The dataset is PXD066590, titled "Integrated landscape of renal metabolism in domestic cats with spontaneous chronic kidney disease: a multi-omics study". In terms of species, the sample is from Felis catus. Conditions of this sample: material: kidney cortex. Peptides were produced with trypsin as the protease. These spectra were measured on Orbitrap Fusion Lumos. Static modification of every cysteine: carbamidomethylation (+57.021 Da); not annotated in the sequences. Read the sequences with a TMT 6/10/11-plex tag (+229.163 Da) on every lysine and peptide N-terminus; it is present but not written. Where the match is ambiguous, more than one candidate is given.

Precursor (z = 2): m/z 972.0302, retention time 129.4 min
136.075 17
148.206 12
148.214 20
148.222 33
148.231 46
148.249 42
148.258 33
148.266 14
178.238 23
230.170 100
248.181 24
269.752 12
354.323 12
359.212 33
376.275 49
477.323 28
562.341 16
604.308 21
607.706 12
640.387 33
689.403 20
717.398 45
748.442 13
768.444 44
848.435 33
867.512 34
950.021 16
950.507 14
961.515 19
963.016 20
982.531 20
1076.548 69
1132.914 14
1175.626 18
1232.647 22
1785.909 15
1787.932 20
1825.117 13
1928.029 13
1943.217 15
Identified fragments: cleaved tag at 230.170 | b8 at 1076.548 | y1 at 376.275 | b5 at 717.398 | y5 at 768.444 | y6 at 867.512 | b6 at 848.435 | b1 at 359.212 | y3 at 640.387 | y2 at 477.323 | b10 at 1232.647 | b4 at 604.308 | y7 at 982.531 | p-H2O++ at 963.016 | a5 at 689.403 | b7 at 961.515 | b9 at 1175.626 | immonium Y at 136.075
Peptide: ETSGLMLDVGAYTK
Confidence: 99%
Alternative assignments: n/a
Precursor mass error: -1.5 ppm
Protein: Phospholysine phosphohistidine inorganic pyrophosphate phosphatase (LHPP, A0ABI7WQA4)
Location: 161-174
Protein's organism: Felis catus